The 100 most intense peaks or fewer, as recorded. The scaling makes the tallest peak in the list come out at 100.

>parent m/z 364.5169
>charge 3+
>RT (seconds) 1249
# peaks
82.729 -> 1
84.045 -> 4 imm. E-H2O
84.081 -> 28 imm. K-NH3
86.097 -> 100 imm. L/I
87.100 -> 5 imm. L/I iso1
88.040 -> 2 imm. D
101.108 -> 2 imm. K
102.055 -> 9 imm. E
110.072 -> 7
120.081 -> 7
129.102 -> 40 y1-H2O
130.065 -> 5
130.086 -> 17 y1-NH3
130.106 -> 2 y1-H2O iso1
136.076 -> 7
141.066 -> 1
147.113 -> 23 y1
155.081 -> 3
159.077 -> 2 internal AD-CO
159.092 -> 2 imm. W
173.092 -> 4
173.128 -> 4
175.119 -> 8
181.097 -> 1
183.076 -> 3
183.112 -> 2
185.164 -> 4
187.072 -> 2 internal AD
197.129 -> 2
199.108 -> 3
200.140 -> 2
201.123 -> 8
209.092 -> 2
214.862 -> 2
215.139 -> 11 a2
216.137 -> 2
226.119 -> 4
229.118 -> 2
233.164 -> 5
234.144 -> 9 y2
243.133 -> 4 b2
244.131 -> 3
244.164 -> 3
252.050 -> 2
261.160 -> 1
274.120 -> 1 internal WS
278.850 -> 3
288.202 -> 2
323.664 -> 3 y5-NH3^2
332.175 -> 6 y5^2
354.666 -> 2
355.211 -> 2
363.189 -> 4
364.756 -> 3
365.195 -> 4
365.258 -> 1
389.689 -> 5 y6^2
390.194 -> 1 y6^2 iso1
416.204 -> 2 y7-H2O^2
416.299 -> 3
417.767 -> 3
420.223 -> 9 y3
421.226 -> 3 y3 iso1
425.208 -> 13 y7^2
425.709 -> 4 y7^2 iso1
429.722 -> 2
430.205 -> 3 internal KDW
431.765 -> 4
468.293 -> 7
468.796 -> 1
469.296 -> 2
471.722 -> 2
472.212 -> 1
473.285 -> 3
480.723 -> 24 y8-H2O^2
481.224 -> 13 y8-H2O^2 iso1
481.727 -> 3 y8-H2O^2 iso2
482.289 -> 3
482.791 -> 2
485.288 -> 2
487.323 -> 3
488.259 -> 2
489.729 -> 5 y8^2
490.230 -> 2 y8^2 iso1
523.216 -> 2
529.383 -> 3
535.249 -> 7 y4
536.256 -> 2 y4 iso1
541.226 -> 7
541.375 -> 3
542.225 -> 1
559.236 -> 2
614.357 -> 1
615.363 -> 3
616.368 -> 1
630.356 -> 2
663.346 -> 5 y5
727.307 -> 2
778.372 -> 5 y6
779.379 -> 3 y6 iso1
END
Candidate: IEADKDWSK
Reliability: 99%
Modifications: none; Molecular formula: C48H74N12O17; Protein match: Trifunctional purine biosynthetic protein adenosine-3 (A0A7M7G3M4); Species: Nasonia vitripennis; Neutral mass: 1090.529 Da

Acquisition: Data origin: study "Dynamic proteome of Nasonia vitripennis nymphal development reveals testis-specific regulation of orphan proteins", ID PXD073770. Taxonomy: Nasonia vitripennis. Digested with trypsin. The mass spectrometer used for acquisition was Q Exactive HF.